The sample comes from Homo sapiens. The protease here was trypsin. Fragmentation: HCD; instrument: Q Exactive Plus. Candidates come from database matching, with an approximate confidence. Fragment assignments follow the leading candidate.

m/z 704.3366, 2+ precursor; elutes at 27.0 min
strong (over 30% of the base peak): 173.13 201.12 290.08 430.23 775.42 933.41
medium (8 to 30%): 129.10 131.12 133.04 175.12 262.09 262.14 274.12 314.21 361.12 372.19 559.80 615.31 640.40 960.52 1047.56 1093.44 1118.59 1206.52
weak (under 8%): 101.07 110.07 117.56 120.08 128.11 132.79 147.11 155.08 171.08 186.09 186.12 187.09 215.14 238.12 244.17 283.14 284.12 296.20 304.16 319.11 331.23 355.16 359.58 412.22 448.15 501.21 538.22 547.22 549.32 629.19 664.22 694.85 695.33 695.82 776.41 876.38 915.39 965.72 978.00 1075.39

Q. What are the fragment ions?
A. 175.12: y1, 549.32: y4, 775.42: y6, 960.52: y8, 1047.56: y9, 1118.59: y10, 559.80: y10^2, 290.08: b2, 361.12: b3, 448.15: b4, 615.31: y11-H2O^2, 133.04: a1, 262.09: a2, 695.33: p-H2O^2, 695.82: p-NH3^2, 412.22: internal GKPE, 101.07: Imm-Q, 120.08: Imm-F

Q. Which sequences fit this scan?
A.
1) C[Carbamidomethyl]EASGKPEVQFR | very strong, 99%